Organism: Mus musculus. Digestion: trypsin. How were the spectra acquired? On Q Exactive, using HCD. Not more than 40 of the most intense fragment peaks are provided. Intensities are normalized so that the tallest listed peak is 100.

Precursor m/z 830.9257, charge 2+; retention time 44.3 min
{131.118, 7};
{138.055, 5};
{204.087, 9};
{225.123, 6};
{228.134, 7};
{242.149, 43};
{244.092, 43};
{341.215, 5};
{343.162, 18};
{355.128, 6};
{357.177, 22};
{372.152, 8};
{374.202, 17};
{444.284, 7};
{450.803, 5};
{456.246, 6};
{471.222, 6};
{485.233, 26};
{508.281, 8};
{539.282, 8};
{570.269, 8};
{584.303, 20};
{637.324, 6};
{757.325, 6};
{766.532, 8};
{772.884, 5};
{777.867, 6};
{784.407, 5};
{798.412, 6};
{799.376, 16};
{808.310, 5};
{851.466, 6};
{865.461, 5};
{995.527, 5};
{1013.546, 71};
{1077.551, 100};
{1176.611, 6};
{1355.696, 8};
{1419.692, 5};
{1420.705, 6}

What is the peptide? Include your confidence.
LQDQVPETIETLM(ox)K
Probability correct: 0.99

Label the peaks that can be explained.
y4 508.28, y5 637.32, y7 851.47, y9 1077.55, y9^2+ 539.28, y10 1176.61, y12 1419.69, b2 242.15, b3 357.18, b4 485.23, b5 584.30, y4-64 444.28, y9-64 1013.55, b2-17 225.12, QV internal 228.13, QD internal 244.09, DQV internal 343.16, QDQ internal 372.15, QDQV internal 471.22, y12 M+1 1420.71